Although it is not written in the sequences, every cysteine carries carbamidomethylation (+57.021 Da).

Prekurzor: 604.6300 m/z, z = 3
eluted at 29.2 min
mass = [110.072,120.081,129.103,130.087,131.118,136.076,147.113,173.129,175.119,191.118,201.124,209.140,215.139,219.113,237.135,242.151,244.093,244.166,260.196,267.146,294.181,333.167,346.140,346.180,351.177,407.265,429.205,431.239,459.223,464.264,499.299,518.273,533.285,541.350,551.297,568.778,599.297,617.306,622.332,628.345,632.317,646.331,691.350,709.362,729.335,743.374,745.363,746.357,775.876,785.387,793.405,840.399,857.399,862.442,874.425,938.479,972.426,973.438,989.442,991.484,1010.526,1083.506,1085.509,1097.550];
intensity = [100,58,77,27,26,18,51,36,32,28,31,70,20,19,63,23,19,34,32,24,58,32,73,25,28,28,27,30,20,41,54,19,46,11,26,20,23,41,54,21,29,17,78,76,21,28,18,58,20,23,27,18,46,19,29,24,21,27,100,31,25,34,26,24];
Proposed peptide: HVNLSASLDQNNSHFK isolated at M+1 (very likely)
Molecular formula: C77H119N25O26
Calculated monoisotopic mass: 1809.8758 Da
Protein: Centrosome-associated protein ALMS1 (ALMS1, Q8TCU4)
Position in protein: 2626-2641
Organism: Homo sapiens
Observed mass: 1810.868 Da (M+1 peak)
Order taken from the database: H1-V2
Fragment annotation: 110.07 Imm-H, 989.44 y8, 691.35 b7-18, 129.10 y1-18, 709.36 b7, 209.14 a2, 237.14 b2, 294.18 y2, 746.36 y6, 120.08 Imm-F, 622.33 b6, 147.11 y1, 533.29 b5-18, 857.40 y7-17, 464.26 b4, 173.13 internal-LS-28, 333.17 b3-18, 201.12 internal-LS, 431.24 y3, 874.43 y7, 632.32 y5, 351.18 b3, 973.44 y8-17 13C, 130.09 y1-17, 429.21 y7-17^2+, 551.30 b5, 1085.51 y9-17, 346.18 b7-18^2+, 267.15 b5-18^2+, 972.43 y8-17, 729.34 y6-17, 518.27 y4, 244.09 internal-DQ

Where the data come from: Species of origin: Homo sapiens. The peptides come from proteins digested with trypsin. Fragmentation: HCD.